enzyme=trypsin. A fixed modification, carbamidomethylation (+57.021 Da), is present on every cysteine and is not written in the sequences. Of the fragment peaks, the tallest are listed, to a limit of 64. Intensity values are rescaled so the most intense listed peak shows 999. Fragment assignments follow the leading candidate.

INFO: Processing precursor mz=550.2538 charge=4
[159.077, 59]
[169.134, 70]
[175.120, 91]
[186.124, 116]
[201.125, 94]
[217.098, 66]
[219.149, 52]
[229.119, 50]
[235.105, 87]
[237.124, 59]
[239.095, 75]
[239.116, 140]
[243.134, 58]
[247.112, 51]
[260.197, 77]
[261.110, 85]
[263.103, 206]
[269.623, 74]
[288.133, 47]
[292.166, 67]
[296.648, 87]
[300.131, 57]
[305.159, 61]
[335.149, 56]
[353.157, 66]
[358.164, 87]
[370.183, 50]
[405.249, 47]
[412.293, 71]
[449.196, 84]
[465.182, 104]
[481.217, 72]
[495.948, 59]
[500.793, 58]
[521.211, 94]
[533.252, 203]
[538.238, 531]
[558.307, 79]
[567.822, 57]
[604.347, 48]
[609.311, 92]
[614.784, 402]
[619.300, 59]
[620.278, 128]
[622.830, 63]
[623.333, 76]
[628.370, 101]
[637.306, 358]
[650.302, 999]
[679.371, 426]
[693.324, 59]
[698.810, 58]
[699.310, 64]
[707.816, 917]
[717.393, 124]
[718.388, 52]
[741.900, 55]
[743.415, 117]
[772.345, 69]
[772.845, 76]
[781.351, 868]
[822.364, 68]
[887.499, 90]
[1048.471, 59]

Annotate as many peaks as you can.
{"y1+": 175.12, "y2+": 335.15, "y3+": 449.20, "y5+": 693.32, "y6+": 822.36, "y8++": 533.25, "y9++": 614.78, "y10++": 650.30, "y11++": 707.82, "y12++": 781.35, "b2+": 239.12, "b3+": 353.16, "b4+": 481.22, "b5+": 538.24, "b5++": 269.62, "b6+": 637.31, "y8-NH3+": 1048.47, "y11-H2O++": 698.81, "y11-NH3++": 699.31, "y12-H2O++": 772.35, "y12-NH3++": 772.85, "b5-NH3+": 521.21, "b5-NH3++": 261.11, "b6-H2O+": 619.30, "b6-NH3+": 620.28, "a6+": 609.31, "FD internal": 263.10, "NQG internal": 300.13}

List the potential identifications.
THNQGVFDAYSREMLNCR
Confidence: 99%

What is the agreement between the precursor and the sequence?
The mass error is +3.1 ppm, as the calculated m/z is 550.2521.

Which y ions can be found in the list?
y1, y2, y3, y5, y6, y8, y9, y10, y11 and y12.

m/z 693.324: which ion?
It is y5+ at m/z 693.324: the last 5 residues (MLNCR), charge 1+.